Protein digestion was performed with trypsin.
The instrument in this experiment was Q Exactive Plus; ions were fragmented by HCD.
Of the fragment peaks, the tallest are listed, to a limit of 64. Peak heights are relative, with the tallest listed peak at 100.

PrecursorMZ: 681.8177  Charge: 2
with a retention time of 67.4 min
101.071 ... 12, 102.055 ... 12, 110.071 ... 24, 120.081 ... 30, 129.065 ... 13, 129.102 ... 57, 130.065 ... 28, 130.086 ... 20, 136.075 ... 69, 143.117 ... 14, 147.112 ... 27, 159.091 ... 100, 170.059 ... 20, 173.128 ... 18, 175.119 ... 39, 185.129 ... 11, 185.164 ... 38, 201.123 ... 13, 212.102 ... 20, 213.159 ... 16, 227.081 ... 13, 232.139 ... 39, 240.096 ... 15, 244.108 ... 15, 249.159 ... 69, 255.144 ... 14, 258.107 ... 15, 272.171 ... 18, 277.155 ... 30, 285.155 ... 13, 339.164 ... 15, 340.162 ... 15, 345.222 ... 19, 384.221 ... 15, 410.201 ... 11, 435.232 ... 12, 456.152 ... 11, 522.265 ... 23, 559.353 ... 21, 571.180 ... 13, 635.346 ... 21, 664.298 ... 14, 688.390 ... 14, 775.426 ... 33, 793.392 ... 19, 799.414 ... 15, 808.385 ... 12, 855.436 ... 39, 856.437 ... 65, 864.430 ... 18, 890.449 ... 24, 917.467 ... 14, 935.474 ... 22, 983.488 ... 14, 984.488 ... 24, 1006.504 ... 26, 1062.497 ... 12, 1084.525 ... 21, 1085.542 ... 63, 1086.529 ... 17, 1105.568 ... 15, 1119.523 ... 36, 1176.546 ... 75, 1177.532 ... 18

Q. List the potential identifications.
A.
* WGGGDDSETLLGR	secure

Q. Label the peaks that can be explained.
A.
102.055  immonium E
159.091  immonium W
175.119  y1
232.139  y2
244.108  b2
345.222  y3
559.353  y5
688.390  y6
775.426  y7
890.449  y8
1062.497  y10
1119.523  y11
1176.546  y12
Probable co-eluting peptide: EQVAAAMGIYGPR, charge 2, m/z 681.84; its peaks: b2 258.107, y2 272.171, y7 793.392, y8 864.430, y9 935.474, y10 1006.504